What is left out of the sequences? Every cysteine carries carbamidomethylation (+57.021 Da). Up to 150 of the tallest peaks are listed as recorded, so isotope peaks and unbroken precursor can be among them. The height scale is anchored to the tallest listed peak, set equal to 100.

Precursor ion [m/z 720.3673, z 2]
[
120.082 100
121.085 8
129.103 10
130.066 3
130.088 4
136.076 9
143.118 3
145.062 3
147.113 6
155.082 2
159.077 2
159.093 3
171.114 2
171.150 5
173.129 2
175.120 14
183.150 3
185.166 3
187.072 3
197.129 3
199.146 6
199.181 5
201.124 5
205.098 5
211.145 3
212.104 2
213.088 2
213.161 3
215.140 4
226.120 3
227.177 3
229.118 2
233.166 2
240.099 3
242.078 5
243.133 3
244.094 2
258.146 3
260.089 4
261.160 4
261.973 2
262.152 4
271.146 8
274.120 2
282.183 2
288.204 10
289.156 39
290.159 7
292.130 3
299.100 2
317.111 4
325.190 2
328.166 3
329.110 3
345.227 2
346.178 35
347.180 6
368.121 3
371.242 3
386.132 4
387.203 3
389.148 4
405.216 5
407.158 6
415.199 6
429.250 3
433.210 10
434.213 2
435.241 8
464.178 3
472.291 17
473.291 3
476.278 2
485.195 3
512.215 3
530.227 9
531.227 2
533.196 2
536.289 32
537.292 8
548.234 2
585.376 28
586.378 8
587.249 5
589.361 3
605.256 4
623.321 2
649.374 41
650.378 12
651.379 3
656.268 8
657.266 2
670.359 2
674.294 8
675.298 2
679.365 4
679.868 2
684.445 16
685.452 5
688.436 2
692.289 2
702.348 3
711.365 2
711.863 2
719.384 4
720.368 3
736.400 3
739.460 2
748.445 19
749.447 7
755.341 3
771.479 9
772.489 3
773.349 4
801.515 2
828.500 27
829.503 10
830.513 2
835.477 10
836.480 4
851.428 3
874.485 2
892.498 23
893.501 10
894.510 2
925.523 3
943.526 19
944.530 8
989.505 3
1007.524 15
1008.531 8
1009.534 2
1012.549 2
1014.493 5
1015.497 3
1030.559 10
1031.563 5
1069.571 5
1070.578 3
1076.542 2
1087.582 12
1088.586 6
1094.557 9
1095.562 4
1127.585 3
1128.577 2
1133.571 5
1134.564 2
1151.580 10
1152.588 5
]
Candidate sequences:
1. (fo)-IFGSDGSVITM(ox)LR | fairly high
Elemental formula: C62H102N16O21S
Error: +5.2 ppm
Share of listed intensity explained: 77%
Cleavages seen: 11 of 12
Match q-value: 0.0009
Precursor neutral mass: 1438.720 Da
Residues the ladder does not order: I1-F2
Peak identities: 175.120 = y1, 288.204 = y2, 435.241 = y3, 536.289 = y4, 649.374 = y5, 748.445 = y6, 835.477 = y7, 892.498 = y8, 1007.524 = y9, 1094.557 = y10, 1151.580 = y11, 289.156 = b2, 346.178 = b3, 433.210 = b4, 548.234 = b5, 605.256 = b6, 692.289 = b7, 371.242 = y3-CH4SO, 472.291 = y4-CH4SO, 585.376 = y5-CH4SO, 684.445 = y6-CH4SO, 771.479 = y7-CH4SO, 828.500 = y8-CH4SO, 874.485 = y8-H2O, 943.526 = y9-CH4SO, 989.505 = y9-H2O, 1030.559 = y10-CH4SO, 1076.542 = y10-H2O, 1087.582 = y11-CH4SO, 1133.571 = y11-H2O, 271.146 = b2-H2O, 328.166 = b3-H2O, 415.199 = b4-H2O, 530.227 = b5-H2O, 587.249 = b6-H2O, 773.349 = b8-H2O, 261.160 = a2, 405.216 = a4, 711.365 = prec-H2O 2+, 720.368 = prec 2+, 145.062 = int GS, 185.166 = int VI-CO, 197.129 = int IT-H2O, 205.098 = int FG, 213.161 = int VI, 215.140 = int IT, 242.078 = int GSD-H2O, 260.089 = int GSD, 274.120 = int FGS-H2O, 292.130 = int FGS, 317.111 = int GSDG, 407.158 = int FGSD, 120.082 = immonium F, 121.085 = immonium F 13C, 290.159 = b2 13C, 347.180 = b3 13C, 434.213 = b4 13C, 473.291 = y4-CH4SO 13C, 531.227 = b5-H2O 13C, 537.292 = y4 13C, 586.378 = y5-CH4SO 13C, 650.378 = y5 13C, 651.379 = y5 13C2, 685.452 = y6-CH4SO 13C, 711.863 = prec-H2O 2+ 13C, 749.447 = y6 13C, 772.489 = y7-CH4SO 13C, 829.503 = y8-CH4SO 13C, 830.513 = y8-CH4SO 13C2, 836.480 = y7 13C, 893.501 = y8 13C, 894.510 = y8 13C2, 944.530 = y9-CH4SO 13C, 1008.531 = y9 13C, 1009.534 = y9 13C2, 1031.563 = y10-CH4SO 13C, 1088.586 = y11-CH4SO 13C, 1095.562 = y10 13C, 1152.588 = y11 13C

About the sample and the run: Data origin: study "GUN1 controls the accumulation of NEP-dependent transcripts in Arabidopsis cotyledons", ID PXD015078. Sample origin: Arabidopsis thaliana. Sample details: strain: Col-0; genotype: wild type; material: seedlings (cotyledons); treatment: lincomycin; time: 6 days after sowing; extract: soluble protein fraction. Cleavage enzyme: trypsin. Spectra were acquired on Q Exactive.